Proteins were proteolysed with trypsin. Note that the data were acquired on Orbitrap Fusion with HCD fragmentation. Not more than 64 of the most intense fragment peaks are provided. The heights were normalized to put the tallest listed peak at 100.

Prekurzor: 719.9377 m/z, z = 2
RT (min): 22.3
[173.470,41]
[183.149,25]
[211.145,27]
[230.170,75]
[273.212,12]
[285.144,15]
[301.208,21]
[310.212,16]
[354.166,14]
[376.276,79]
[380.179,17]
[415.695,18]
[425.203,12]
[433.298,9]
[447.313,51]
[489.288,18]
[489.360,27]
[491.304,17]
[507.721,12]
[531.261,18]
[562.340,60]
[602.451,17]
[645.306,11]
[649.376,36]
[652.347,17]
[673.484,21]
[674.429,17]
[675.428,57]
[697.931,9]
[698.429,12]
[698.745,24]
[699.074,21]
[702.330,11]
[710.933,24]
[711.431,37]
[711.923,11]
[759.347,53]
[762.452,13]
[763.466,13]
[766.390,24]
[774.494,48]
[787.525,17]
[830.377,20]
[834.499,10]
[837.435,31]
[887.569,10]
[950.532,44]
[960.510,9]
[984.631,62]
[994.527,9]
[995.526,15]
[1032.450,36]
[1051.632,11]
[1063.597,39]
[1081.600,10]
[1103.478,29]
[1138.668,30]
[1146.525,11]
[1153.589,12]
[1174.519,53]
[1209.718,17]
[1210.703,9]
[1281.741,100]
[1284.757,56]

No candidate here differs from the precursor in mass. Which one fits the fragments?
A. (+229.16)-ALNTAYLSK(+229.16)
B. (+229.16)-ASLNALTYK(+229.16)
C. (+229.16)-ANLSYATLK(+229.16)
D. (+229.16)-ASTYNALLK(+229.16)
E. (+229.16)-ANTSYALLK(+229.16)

Which one? D, (+229.16)-ASTYNALLK(+229.16).

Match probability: 99%
Identified fragments: 376.276 -> y1 | 230.170 -> whole tag | 950.532 -> b7 | 1063.597 -> b8 | 711.431 -> parent-NH3^2 | 837.435 -> b6 | 1138.668 -> y8 | 489.360 -> y2 | 710.933 -> parent-H2O^2 | 766.390 -> b5 | 673.484 -> y4 | 301.208 -> b1 | 489.288 -> b3 | 787.525 -> y5 | 602.451 -> y3 | 652.347 -> b4 | 273.212 -> a1 | 1051.632 -> y7